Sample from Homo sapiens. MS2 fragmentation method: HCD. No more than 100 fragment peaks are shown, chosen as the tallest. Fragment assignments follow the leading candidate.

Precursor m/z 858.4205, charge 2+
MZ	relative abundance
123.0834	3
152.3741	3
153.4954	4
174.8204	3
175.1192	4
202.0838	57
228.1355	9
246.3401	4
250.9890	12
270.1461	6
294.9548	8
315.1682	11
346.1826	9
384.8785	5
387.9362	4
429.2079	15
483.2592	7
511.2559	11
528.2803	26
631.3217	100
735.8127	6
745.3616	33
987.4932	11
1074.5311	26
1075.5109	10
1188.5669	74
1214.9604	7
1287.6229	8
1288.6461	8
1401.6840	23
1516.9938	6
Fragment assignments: 175.1192: y1, 346.1826: y3, 631.3217: y6, 745.3616: y7, 987.4932: y9, 1074.5311: y10, 1188.5669: y11, 1287.6229: y12, 1401.6840: y13, 202.0838: b2, 315.1682: b3, 429.2079: b4, 528.2803: b5, 511.2559: b5-17, 228.1355: int NI
Proposed peptide: SNINVNSELNPSTGNR
Confidence: 0.99
Elemental formula: C68H114N24O28 | Calculated mass: 1714.8234 Da | Precursor error: +1.8 ppm | Cleavages seen: 10 of 15 | Protein match: Sister chromatid cohesion protein PDS5 homolog A (PDS5A, Q29RF7) | Protein's organism: Homo sapiens | Observed mass: 1714.826 Da | Stretches of unproven order: S1-N2, E8-L9, P11-T13, G14-N15